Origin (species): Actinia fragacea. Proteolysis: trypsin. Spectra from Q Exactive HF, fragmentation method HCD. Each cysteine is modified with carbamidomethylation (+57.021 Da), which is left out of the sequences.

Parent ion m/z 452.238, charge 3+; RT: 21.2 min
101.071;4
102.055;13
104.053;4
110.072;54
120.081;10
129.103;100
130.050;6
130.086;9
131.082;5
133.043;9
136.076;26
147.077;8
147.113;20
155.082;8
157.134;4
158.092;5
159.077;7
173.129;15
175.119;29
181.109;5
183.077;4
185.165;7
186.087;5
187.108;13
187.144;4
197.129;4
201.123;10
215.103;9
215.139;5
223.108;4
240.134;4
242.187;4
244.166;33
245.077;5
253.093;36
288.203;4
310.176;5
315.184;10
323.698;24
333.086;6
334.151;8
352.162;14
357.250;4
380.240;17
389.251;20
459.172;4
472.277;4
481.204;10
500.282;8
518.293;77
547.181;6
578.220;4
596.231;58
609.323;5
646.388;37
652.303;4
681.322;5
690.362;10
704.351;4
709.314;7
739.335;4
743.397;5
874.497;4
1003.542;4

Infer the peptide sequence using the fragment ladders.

Precursor neutral mass is 1353.692 Da (m/z 452.238, charge state 3+).

Reading the y ions from the C-terminus, with water plus a proton (19.018) as the start:
y1 175.119: +156.101 = R
y2 288.203: +113.084 = L/I
y3 389.251: +101.048 = T
y4 518.293: +129.042 = E
y5 646.388: +128.095 = K
y7 874.497: +228.109 = tentatively D + L/I, or E + V, or M + P, order unknown
y8 1003.542: +129.045 = E
Gap between the last y ion and the whole peptide (MH+): 351.16 = an open gap

From the N-terminus, the b series, with one proton (1.007) as its origin:
b2 253.093: +252.086 = tentatively D + H, order unknown
b3 352.162: +99.069 = V
b4 481.204: +129.042 = E
b5 596.231: +115.027 = D
b6 709.314: +113.083 = L/I

Putting the steps together: [252.086]VEDLKETLR. This is not a full sequence. Mass does not tell L from I, so L stands for either.

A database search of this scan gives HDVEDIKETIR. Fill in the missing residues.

Gap 252.086 -> HD (252.086)
The whole peptide comes to 1353.689 Da, against 1353.692 measured.

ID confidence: high
Annotated peaks: [(102.055, "E immonium"), (110.072, "H immonium"), (158.092, "y1-NH3"), (175.119, "y1"), (187.108, "int. DV-CO"), (187.144, "int. TI-CO"), (197.129, "int. TI-H2O"), (215.103, "int. DV"), (215.139, "int. TI"), (242.187, "int. IK"), (245.077, "int. ED"), (253.093, "b2"), (288.203, "y2"), (315.184, "y5-NH3++"), (323.698, "y5++"), (334.151, "b3-H2O"), (352.162, "b3"), (380.240, "y6++"), (389.251, "y3"), (459.172, "int. DVED"), (472.277, "int. IKET"), (481.204, "b4"), (500.282, "y4-H2O"), (518.293, "y4"), (578.220, "b5-H2O"), (596.231, "b5"), (609.323, "y10++"), (646.388, "y5"), (681.322, "a6"), (709.314, "b6"), (874.497, "y7"), (1003.542, "y8")]